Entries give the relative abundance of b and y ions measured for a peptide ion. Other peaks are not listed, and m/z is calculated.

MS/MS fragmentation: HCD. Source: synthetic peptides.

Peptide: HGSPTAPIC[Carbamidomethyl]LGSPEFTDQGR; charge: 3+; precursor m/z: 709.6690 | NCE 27
175.12 7 y(1)
195.09 4 b(2)
232.14 6 y(2)
282.12 6 b(3)
324.66 24 b(7)++
360.20 12 y(3)
381.20 8 b(8)++
461.22 19 b(9)++
475.23 73 y(4)
480.22 5 b(5)
517.76 9 b(10)++
518.74 10 y(9)++
546.27 19 b(11)++
551.26 70 b(6)
576.27 13 y(5)
589.78 5 b(12)++
648.31 3 b(7)
723.34 22 y(6)
761.39 42 b(8)
788.87 8 y(14)++
852.38 12 y(7)
921.42 31 b(9)
949.44 100 y(8)
1034.51 10 b(10)
1036.47 21 y(9)
1091.53 13 b(11)
1093.49 54 y(10)
1178.56 18 b(12)
1206.57 17 y(11)
1366.61 8 y(12)

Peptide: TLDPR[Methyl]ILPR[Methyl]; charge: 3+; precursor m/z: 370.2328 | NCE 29
189.13 1 y(1)
215.14 3 b(2)
286.19 1 y(2)
330.17 1 b(3)
390.27 100 y(6)++
399.27 1 y(3)
504.32 1 y(8)++
512.36 3 y(4)

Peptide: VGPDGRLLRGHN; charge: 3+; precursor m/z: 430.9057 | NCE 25
133.06 2 y(1)
157.10 7 b(2)
461.77 12 y(8)++
519.28 3 y(9)++
567.81 36 y(10)++
579.83 4 b(11)++
596.33 100 y(5)

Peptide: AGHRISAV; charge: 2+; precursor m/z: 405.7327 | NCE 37
118.09 100 y(1)
129.07 11 b(2)
189.12 45 y(2)
211.62 32 b(4)++
266.12 30 b(3)
268.16 18 b(5)++
276.16 34 y(3)
311.67 81 b(6)++
341.70 65 y(6)++
370.21 30 y(7)++
422.23 99 b(4)
535.31 22 b(5)
545.34 93 y(5)
622.34 81 b(6)
682.40 53 y(6)
693.38 38 b(7)
739.42 52 y(7)

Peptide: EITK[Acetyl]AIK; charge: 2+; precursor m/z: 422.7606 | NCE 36
147.11 100 y(1)
260.20 45 y(2)
301.70 5 y(5)++
331.23 68 y(3)
501.34 43 y(4)
602.39 95 y(5)
715.47 3 y(6)

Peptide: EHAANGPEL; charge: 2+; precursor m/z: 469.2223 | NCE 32
132.10 46 y(1)
261.14 1 y(2)
267.11 31 b(2)
290.63 3 b(6)++
338.15 30 b(3)
339.15 5 b(7)++
358.20 9 y(3)
409.18 14 b(4)
415.22 2 y(4)
523.23 14 b(5)
580.25 100 b(6)
677.30 4 b(7)
806.34 20 b(8)

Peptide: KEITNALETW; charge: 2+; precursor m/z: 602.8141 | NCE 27
205.10 85 y(1)
258.14 2 b(2)
306.14 100 y(2)
329.18 3 b(6)++
371.23 12 b(3)
385.72 3 b(7)++
435.19 6 y(3)
450.25 4 b(8)++
472.28 7 b(4)
500.77 7 b(9)++
548.27 2 y(4)
586.32 4 b(5)
657.36 28 b(6)
770.44 41 b(7)
834.40 1 y(7)
899.48 89 b(8)
1000.53 69 b(9)

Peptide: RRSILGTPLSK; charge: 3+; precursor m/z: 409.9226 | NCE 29
147.11 32 y(1)
234.14 43 y(2)
342.22 5 b(6)++
347.23 2 y(3)
392.74 100 b(7)++
441.27 20 b(8)++
444.28 9 y(4)
497.81 100 b(9)++
541.33 59 b(10)++
602.35 5 y(6)

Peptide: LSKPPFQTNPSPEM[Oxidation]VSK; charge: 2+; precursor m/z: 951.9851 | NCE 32
147.11 4 y(1)
201.12 1 b(2)
234.14 14 y(2)
329.22 3 b(3)
333.21 5 y(3)
426.27 5 b(4)
480.25 4 y(4)
670.39 1 b(6)
706.34 10 y(6)
739.35 4 y(13)++
787.88 100 y(14)++
793.38 1 y(7)
798.45 3 b(7)
851.93 11 y(15)++
890.43 14 y(8)
895.44 2 y(16)++
899.50 1 b(8)
1004.47 4 y(9)
1013.54 4 b(9)
1105.52 5 y(10)
1197.63 4 b(11)
1233.58 2 y(11)
1380.65 1 y(12)
1423.72 1 b(13)
1477.70 7 y(13)
1574.75 11 y(14)

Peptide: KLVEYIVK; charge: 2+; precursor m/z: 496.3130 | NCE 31
147.11 42 y(1)
242.19 11 b(2)
246.18 31 y(2)
341.25 9 b(3)
359.27 8 y(3)
470.30 5 b(4)
522.33 16 y(4)
633.36 27 b(5)
651.37 25 y(5)
746.44 55 b(6)
750.44 100 y(6)
845.51 16 b(7)
863.52 80 y(7)

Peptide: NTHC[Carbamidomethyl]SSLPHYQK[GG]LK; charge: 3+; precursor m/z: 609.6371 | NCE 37
147.11 45 y(1)
216.10 10 b(2)
260.20 20 y(2)
353.16 20 b(3)
449.20 4 b(8)++
465.76 29 y(6)++
502.33 45 y(3)
513.19 12 b(4)
514.29 49 y(7)++
517.73 6 b(9)++
599.26 4 b(10)++
600.22 8 b(5)
614.35 8 y(9)++
630.39 37 y(4)
657.86 14 y(10)++
663.29 5 b(11)++
687.25 21 b(6)
737.88 16 y(11)++
793.46 100 y(5)
800.34 24 b(7)
806.41 7 y(12)++
897.39 4 b(8)
930.52 45 y(6)
1027.57 86 y(7)
1314.72 6 y(10)
1474.75 6 y(11)

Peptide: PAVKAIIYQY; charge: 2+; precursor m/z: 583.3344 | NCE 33
169.10 44 b(2)
182.08 80 y(1)
268.17 33 b(3)
310.14 33 y(2)
347.24 13 b(7)++
396.26 33 b(4)
428.77 14 b(8)++
467.30 52 b(5)
473.20 10 y(3)
580.38 96 b(6)
586.29 10 y(4)
693.47 100 b(7)
856.53 60 b(8)
898.50 3 y(7)
984.59 13 b(9)
997.57 7 y(8)
1068.61 4 y(9)